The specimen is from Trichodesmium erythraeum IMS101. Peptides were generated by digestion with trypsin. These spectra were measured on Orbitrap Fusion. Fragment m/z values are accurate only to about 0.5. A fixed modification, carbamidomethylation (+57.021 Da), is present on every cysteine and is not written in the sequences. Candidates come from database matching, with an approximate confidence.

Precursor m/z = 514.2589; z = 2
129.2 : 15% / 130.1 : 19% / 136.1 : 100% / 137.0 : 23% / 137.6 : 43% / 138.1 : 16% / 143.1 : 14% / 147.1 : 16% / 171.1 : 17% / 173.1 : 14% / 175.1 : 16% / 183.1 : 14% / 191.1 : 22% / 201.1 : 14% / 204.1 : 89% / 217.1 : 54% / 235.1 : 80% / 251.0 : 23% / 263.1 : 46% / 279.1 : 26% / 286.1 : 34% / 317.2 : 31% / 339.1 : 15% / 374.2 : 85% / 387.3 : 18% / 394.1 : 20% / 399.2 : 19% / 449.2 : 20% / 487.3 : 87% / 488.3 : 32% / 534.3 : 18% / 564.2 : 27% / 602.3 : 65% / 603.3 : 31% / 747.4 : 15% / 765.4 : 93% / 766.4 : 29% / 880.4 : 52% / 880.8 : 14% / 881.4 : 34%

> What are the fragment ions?
130.1: y1-NH3
136.1: Imm-Y
147.1: y1
204.1: y2
235.1: a2
263.1: b2
317.2: y3
374.2: y4
487.3: y5
488.3: y5 13C
602.3: y6
603.3: y6 13C
747.4: y7-H2O
765.4: y7
766.4: y7 13C
880.4: y8

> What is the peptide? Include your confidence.
FDYDLGLGK
Reliability: 99%
Next best: none

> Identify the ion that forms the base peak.
The peak at m/z 136.1 is the ion Imm-Y, which here means the immonium ion of tyrosine.

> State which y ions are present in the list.
y1, y2, y3, y4, y5, y6, y7 and y8.

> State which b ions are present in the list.
b2.

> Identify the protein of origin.
Outer membrane efflux protein (Tery_4505, Q10W83), residues 631 to 639.